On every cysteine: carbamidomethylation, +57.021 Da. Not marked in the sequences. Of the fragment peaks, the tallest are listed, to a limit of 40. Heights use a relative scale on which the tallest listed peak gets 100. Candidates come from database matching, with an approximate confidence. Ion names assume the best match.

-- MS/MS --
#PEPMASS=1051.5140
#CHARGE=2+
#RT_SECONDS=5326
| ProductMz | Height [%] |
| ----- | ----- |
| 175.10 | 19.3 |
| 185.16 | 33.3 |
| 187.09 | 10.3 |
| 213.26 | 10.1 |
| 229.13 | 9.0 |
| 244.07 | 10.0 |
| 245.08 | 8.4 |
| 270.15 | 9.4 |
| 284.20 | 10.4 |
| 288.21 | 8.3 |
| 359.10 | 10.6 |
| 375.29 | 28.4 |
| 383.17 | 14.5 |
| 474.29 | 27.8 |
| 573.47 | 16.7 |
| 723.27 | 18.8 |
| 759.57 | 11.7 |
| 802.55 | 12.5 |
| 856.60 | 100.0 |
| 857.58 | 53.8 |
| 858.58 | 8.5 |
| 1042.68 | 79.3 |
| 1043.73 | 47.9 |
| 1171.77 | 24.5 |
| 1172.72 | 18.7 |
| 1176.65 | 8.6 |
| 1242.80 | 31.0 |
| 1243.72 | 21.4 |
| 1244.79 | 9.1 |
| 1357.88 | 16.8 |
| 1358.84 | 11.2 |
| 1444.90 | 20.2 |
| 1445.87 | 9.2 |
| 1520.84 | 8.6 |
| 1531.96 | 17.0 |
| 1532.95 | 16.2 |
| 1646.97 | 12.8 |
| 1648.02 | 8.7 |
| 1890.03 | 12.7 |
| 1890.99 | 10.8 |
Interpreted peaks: y(1) = 175.10, y(2) = 288.21, y(3) = 375.29, y(4) = 474.29, y(5) = 573.47, y(6) = 759.57, y(7) = 856.60, y(9) = 1171.77, y(10) = 1242.80, y(11) = 1357.88, y(12) = 1444.90, y(12)++ = 723.27, y(13) = 1531.96, y(14) = 1646.97, y(17) = 1890.03, b(2) = 213.26, a(2) = 185.16, y(7) iso1 = 857.58, y(9) iso1 = 1172.72, y(10) iso1 = 1243.72, y(11) iso1 = 1358.84, y(12) iso1 = 1445.87, y(13) iso1 = 1532.95, y(14) iso1 = 1648.02, y(17) iso1 = 1890.99
Sequence: IVGGEDSSDAEWPWVVSIR
How sure: high
Mods: none
Molecular formula: C94H140N24O31
Theoretical neutral mass: 2101.0116 Da
Error: +0.9 ppm
Cleavages seen: 14 of 18
Neutral mass: 2101.013 Da
Order taken from the database: I1-V2, G3-E5, E11-W12

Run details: The proteins were cleaved with trypsin. The data were collected using HCD fragmentation. MS2 resolution: low (0.5 m/z tolerance).